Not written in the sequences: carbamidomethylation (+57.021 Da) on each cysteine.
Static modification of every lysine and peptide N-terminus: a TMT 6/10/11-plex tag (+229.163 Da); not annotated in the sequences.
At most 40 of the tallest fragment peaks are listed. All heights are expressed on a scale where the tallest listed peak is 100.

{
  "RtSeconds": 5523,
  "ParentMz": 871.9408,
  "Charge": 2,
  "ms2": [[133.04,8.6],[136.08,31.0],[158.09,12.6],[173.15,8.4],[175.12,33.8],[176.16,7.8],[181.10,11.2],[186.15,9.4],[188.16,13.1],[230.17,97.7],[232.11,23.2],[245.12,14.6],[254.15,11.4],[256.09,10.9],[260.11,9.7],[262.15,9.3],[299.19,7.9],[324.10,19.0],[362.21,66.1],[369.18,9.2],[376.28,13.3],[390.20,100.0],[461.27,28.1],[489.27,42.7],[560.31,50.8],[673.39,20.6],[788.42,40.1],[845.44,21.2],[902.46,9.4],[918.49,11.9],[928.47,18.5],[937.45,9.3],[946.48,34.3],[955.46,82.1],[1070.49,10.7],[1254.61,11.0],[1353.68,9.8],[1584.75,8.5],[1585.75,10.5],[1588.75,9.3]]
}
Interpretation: CVALDGTIYCVSR (prob. 0.99)
Mods: only the fixed ones
Formula: C71[13C]4H124N19[15N]O23S2
Mass error: -1.4 ppm
Intensity explained: 85%
Bonds covered: 9 of 12
From protein: Kelch repeat and BTB domain-containing protein 11 (Kbtbd11, Q8BNW9)
Protein's organism: Mus musculus
Neutral mass: 1741.867 Da
Order not fixed by the main ion series: I8-V11
What each peak is: 133.04 (C(cam) immonium), 136.08 (Y immonium), 158.09 (y1-NH3), 175.12 (y1), 230.17 (tag ion), 232.11 (int. CV-CO), 245.12 (y2-NH3), 260.11 (int. CV), 262.15 (y2), 324.10 (int. YC), 362.21 (a1), 390.20 (b1), 461.27 (a2), 489.27 (b2), 560.31 (b3), 673.39 (b4), 788.42 (b5), 845.44 (b6), 918.49 (a7), 928.47 (b7-H2O), 937.45 (y8-H2O), 946.48 (b7), 955.46 (y8), 1070.49 (y9), 1254.61 (y11), 1353.68 (y12)

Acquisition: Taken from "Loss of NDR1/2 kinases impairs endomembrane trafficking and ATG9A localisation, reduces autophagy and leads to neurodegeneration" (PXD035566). This sample is of Mus musculus origin. The sample: strain: C57BL/6J background; material: hippocampus; time: postnatal day 20; extract: total proteome (phospho-enrichment flow-through), high-pH reversed-phase fraction; tmt mix: 5 control and 5 Ndr1/2 double knockout hippocampi; fraction: high-pH fraction 4. The protein sample was treated with trypsin for digestion. The fragmentation method was HCD, and the measurements were made on Orbitrap Eclipse.